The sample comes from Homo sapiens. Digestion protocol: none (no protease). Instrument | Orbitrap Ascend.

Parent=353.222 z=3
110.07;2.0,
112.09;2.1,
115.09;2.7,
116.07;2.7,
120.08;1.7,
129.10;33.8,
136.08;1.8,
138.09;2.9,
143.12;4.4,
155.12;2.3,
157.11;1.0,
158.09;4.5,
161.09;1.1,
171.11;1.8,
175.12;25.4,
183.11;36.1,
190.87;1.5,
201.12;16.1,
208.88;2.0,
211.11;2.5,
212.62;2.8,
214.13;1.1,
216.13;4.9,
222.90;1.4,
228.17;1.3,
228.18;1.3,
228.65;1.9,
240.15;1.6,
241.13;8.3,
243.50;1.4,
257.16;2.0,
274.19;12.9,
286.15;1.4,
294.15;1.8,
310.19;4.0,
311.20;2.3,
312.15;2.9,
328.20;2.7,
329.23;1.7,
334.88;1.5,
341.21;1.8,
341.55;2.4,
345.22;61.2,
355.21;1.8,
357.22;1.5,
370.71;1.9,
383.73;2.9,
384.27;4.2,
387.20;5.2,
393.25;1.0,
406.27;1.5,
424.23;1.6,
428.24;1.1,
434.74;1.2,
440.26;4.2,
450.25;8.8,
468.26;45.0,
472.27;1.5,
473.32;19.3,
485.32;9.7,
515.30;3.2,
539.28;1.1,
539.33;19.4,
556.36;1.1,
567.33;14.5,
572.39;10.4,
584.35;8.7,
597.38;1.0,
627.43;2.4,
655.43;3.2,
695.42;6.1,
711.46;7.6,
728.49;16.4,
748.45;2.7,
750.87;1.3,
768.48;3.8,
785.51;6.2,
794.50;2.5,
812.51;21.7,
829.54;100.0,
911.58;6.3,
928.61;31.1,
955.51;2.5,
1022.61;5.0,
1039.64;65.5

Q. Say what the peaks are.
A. y1 at 175.12 | y2 at 274.19 | y3 at 345.22 | y4 at 473.32 | y5 at 572.39 | y6 at 728.49 | y6^3+ at 243.50 | y7 at 829.54 | y8 at 928.61 | y1-18 at 157.11 | y1-17 at 158.09 | y2-17 at 257.16 | y3-17 at 328.20 | y4-17^2+ at 228.65 | y6-17 at 711.46 | y7-17 at 812.51 | y7-18^2+ at 406.27 | y8-17 at 911.58 | b2-18 at 211.11 | b3-18 at 312.15 | b4-18 at 468.26 | b5-18 at 567.33 | b6-18 at 695.42 | b7-18^2+ at 383.73 | a2 at 201.12 | internal-AV-28 at 143.12 | internal-AV at 171.11 | internal-VK at 228.17 | internal-VTR at 357.22 | internal-RVK at 384.27 | internal-TRVK at 485.32 | immonium R-17 at 112.09

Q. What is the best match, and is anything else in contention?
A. {"EVTRVKAVR": "99%"}